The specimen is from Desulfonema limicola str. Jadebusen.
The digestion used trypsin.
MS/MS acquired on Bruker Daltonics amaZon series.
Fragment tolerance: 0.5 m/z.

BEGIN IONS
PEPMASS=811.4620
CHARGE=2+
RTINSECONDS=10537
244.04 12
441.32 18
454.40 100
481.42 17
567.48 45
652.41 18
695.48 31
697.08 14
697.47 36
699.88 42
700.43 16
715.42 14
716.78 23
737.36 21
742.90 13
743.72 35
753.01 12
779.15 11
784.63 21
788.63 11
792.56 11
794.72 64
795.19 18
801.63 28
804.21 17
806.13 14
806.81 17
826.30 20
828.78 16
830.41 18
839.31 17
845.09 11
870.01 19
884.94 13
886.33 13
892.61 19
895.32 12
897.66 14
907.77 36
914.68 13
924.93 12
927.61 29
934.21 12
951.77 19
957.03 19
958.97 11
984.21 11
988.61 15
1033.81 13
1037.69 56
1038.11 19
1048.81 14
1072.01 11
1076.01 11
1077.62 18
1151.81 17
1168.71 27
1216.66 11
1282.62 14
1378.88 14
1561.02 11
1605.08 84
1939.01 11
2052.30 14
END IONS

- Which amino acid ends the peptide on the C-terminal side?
  K, that is, lysine.

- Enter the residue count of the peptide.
  Peptide length = 15 residues.

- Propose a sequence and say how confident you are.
    DDSINGILVQLPLPK - secure

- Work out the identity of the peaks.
  454.40 y4, 567.48 y5, 695.48 y6, 794.72 y7, 907.77 y8, 715.42 b7, 927.61 b9, 1168.71 b11, 1378.88 b13, 697.47 b7-18, 1037.69 b10-18

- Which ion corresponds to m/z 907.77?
  Identity of m/z 907.77: y8 - the last 8 residues (LVQLPLPK), charge 1+.

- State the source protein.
  Bifunctional protein FolD (folD, A0A975GHJ6), residues 89 to 103.

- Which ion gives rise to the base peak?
  The peak at m/z 454.40 comes from y4, that is, the last 4 residues (PLPK), charge 1+.

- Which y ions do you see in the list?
  y4, y5, y6, y7 and y8.